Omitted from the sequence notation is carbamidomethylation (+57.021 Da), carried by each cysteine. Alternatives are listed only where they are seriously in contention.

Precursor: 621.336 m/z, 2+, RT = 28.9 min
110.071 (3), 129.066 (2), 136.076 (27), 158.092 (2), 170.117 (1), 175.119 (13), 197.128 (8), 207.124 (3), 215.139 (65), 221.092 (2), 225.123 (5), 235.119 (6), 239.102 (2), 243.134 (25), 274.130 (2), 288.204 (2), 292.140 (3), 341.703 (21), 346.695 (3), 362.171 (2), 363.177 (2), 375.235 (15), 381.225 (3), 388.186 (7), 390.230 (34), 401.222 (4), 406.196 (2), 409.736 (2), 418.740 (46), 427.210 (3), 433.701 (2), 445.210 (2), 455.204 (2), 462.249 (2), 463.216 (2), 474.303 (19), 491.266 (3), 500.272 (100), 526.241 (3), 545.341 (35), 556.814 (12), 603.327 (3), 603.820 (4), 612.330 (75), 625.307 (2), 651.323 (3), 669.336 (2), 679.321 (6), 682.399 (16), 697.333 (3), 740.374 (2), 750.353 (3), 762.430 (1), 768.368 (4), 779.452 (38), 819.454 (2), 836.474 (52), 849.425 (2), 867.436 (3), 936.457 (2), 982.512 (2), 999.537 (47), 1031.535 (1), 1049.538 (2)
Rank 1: EIYGPHAVSLR (confidence 99%)
Mods: none | Elemental formula: C56H88N16O16 | Theoretical neutral mass: 1240.6564 Da | Share of listed intensity explained: 94%
Fragment ions:
y9 2+: 500.272
precursor-H2O 2+: 612.330
a2: 215.139
y8: 836.474
y9: 999.537
y8 2+: 418.740
y7: 779.452
y5: 545.341
y7 2+: 390.230
imm(Y): 136.076
b2: 243.134
y6 2+: 341.703
y4: 474.303
y6: 682.399
y3: 375.235
y1: 175.119
y10 2+: 556.814
b3-H2O: 388.186
internal PH: 235.119
b6-H2O: 679.321
b2-H2O: 225.123
b7: 768.368
b7-H2O: 750.353
y9-H2O 2+: 491.266
imm(H): 110.071
internal GPH: 292.140
internal PH-CO: 207.124
b6: 697.333
y7-H2O 2+: 381.225
b8: 867.436
y2: 288.204
b8-H2O: 849.425
b4: 463.216
internal YGPH: 455.204
internal GPHA: 363.177
a7: 740.374
b4-H2O: 445.210
y9-NH3: 982.512
y1-NH3: 158.092
b9-H2O: 936.457
internal YG: 221.092
y8-NH3: 819.454
a6: 669.336
b3: 406.196
b10-H2O: 1049.538
y8-H2O 2+: 409.736
y7-NH3: 762.430

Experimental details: The sample: run type: standard. The peptide ions were fragmented by HCD. Source: synthetic peptides.